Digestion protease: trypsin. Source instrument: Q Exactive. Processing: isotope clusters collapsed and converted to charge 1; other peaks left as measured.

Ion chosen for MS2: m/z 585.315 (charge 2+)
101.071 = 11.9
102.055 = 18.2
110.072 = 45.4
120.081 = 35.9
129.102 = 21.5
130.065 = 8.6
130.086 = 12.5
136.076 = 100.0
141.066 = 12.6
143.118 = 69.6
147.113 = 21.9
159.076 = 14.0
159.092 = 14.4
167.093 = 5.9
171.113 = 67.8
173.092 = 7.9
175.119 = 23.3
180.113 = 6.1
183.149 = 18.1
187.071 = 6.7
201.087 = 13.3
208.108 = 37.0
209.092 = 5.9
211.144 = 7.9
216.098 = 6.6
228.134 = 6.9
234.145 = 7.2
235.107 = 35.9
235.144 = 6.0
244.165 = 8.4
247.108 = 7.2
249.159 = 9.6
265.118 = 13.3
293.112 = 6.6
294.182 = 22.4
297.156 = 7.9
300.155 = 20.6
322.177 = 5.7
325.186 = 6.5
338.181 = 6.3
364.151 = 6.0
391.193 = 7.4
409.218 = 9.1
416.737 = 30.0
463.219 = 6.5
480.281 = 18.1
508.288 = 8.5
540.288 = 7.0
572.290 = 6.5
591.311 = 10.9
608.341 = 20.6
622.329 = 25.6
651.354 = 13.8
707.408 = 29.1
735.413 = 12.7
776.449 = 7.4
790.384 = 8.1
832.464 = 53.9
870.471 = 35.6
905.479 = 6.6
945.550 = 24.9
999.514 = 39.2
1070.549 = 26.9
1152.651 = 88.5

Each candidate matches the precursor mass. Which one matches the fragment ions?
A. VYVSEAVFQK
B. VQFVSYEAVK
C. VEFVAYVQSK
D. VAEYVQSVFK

D = VAEYVQSVFK.

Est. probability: 99%
Identified fragments: 101.071 -> imm Q, 102.055 -> imm E, 120.081 -> imm F, 129.102 -> y1-18, 130.086 -> y1-17, 136.076 -> imm Y, 143.118 -> a2, 147.113 -> y1, 171.113 -> b2, 173.092 -> internal-AE-28, 201.087 -> internal-AE, 216.098 -> internal-QS, 228.134 -> internal-VQ, 265.118 -> internal-EY-28, 293.112 -> internal-EY, 294.182 -> y2, 300.155 -> b3, 364.151 -> internal-AEY, 463.219 -> b4, 480.281 -> y4, 591.311 -> y5-17, 608.341 -> y5, 707.408 -> y6, 870.471 -> y7, 999.514 -> y8, 1070.549 -> y9